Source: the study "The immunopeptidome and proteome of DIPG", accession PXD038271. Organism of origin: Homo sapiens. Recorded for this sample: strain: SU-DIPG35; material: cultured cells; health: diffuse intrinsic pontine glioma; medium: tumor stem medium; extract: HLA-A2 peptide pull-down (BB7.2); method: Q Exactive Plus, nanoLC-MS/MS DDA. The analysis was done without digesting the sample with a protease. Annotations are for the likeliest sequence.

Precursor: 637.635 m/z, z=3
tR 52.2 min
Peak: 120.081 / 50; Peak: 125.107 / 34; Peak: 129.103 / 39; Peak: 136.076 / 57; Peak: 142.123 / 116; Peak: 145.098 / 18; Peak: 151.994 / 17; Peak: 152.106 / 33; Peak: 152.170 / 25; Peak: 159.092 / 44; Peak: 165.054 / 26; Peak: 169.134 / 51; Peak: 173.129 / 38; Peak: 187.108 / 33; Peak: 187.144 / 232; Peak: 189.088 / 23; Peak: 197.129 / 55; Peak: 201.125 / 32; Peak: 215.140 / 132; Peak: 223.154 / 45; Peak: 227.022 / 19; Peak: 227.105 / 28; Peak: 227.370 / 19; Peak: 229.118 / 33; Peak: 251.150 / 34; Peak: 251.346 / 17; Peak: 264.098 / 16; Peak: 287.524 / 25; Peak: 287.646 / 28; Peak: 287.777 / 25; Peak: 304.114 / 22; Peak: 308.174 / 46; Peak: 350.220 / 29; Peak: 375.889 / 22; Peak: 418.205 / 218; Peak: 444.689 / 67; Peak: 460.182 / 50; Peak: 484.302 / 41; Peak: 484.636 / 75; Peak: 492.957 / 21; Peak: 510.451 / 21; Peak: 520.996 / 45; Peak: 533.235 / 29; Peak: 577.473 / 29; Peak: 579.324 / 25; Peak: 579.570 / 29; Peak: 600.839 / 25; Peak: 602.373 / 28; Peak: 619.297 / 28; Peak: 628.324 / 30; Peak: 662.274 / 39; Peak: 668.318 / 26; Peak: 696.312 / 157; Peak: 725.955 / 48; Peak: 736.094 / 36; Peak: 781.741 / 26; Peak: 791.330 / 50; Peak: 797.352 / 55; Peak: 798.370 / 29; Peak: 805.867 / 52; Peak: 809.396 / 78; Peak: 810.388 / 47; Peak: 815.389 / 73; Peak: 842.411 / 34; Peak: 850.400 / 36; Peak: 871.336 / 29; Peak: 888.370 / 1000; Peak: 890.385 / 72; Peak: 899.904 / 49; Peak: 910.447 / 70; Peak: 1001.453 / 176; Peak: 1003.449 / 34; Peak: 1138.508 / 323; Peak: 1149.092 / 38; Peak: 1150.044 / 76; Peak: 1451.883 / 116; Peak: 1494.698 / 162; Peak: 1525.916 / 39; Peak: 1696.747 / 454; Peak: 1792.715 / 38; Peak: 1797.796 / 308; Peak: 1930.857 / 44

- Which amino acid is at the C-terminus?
  D, that is, aspartate.

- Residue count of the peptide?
  Residue count: 16.

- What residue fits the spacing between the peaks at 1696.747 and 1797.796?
  For a gap of 101.049, the match is threonine (T), with residue mass 101.048.

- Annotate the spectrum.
  418.21 y(3); 533.24 y(4); 662.27 y(5); 791.33 y(6); 888.37 y(7); 444.69 y(7)²⁺; 1001.45 y(8); 1138.51 y(9); 619.30 y(10)²⁺; 1494.70 y(12); 1696.75 y(14); 1797.80 y(15); 215.14 b(2); 910.45 b(8); 871.34 y(7)-NH3; 890.39 y(15)-H2O²⁺; 197.13 b(2)-H2O; 187.14 a(2); 189.09 internal TS; 223.15 internal HI-CO; 251.15 internal HI; 304.11 internal TSD; 308.17 internal AVH; 350.22 internal VHI; 460.18 internal SDWA; 159.09 imm W

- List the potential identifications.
  LTSDWAVHIPEEDQRD - 99%